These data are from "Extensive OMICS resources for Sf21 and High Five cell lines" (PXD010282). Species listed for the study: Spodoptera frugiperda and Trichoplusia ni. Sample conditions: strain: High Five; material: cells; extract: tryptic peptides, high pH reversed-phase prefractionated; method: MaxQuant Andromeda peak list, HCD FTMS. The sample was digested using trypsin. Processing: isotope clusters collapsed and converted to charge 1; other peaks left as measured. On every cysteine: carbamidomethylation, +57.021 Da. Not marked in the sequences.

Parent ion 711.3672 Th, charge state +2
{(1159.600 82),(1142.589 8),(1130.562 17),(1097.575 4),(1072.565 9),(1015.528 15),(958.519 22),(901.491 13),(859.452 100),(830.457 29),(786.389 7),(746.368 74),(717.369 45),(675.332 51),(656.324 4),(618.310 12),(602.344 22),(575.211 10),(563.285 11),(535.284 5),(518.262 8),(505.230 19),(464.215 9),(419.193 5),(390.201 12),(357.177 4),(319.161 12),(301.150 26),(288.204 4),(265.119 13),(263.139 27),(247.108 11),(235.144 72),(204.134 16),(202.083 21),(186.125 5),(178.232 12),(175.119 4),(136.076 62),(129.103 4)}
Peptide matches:
* YVSNVLAGLDADGK (99%)
Precursor mass error: +0.0 ppm
Explained intensity: 74%
Precursor neutral mass: 1420.720 Da
Fragment assignments: {"129.103": "y1-H2O", "136.076": "imm(Y)", "186.125": "y2-H2O", "202.083": "SN internal", "204.134": "y2", "235.144": "a2", "263.139": "b2", "301.150": "y3-H2O", "319.161": "y3", "357.177": "AGLD internal", "390.201": "y4", "464.215": "b4", "505.230": "y5", "535.284": "a5", "563.285": "b5", "618.310": "y6", "675.332": "y7", "746.368": "y8", "859.452": "y9", "958.519": "y10", "1072.565": "y11", "1159.600": "y12"}